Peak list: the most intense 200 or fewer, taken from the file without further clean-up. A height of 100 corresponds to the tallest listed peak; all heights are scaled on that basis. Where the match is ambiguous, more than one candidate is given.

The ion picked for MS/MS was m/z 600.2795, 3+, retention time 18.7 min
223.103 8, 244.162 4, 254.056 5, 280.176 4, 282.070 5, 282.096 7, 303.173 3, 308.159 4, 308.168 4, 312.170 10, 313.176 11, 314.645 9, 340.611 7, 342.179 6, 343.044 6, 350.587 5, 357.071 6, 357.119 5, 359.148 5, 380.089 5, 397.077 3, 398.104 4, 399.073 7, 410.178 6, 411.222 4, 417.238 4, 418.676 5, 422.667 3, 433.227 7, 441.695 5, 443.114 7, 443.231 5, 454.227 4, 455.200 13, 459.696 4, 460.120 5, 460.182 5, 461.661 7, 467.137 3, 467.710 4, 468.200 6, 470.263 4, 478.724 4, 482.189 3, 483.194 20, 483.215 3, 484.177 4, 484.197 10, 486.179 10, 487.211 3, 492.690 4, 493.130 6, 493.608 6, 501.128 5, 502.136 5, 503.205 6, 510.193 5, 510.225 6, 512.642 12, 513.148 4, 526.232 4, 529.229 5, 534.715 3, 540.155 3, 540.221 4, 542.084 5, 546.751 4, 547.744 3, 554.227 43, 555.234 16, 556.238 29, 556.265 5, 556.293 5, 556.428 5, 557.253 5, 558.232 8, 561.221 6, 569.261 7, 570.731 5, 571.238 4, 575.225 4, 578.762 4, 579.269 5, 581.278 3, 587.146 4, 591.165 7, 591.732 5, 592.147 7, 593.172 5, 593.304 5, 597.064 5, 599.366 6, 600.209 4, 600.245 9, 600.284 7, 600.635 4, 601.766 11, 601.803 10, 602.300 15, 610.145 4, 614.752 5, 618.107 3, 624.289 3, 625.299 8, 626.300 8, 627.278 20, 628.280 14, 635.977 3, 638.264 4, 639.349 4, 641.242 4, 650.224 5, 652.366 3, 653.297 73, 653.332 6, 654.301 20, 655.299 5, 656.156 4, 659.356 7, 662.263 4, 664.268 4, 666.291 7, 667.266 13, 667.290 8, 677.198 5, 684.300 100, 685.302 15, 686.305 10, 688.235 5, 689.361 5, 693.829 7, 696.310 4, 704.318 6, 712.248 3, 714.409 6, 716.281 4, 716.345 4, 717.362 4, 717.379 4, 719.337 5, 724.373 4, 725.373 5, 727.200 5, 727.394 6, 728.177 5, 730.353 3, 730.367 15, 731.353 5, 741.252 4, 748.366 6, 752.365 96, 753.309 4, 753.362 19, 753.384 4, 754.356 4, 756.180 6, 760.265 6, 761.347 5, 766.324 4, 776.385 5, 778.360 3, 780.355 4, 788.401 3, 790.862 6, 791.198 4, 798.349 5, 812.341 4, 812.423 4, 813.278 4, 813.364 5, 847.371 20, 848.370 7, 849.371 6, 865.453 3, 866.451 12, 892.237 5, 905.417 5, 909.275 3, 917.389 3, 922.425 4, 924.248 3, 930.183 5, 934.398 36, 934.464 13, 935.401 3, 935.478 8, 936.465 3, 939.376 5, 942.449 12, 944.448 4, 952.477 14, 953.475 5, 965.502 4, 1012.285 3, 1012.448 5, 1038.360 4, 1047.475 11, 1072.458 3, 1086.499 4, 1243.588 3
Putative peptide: [Glu->pyro-Glu]-EAYHAVVLSYGAEDHR, more likely than not
Interpreted peaks: 308.168 is int(HAV), 410.178 is y3-NH3, 433.227 is b8^2, 455.200 is a4, 483.194 is b4, 484.197 is b4 isotope, 526.232 is a5, 554.227 is b5, 555.234 is b5 isotope, 556.238 is y4, 600.284 is precursor^3, 625.299 is a6, 627.278 is y5, 628.280 is y5 isotope, 653.297 is b6, 654.301 is b6 isotope, 655.299 is b6 2nd isotope, 666.291 is y6-H2O, 667.266 is y6-NH3, 684.300 is y6, 685.302 is y6 isotope, 686.305 is y6 2nd isotope, 724.373 is a7, 752.365 is b7, 753.362 is b7 isotope, 865.453 is b8, 934.398 is y8, 934.464 is b9-H2O, 935.401 is y8 isotope, 952.477 is b9, 953.475 is b9 isotope, 1047.475 is y9, 1243.588 is b12

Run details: Sample conditions: organism: Macaca fascicularis; material: sperm. Enzyme used for proteolysis: trypsin. Instrument: timsTOF Pro.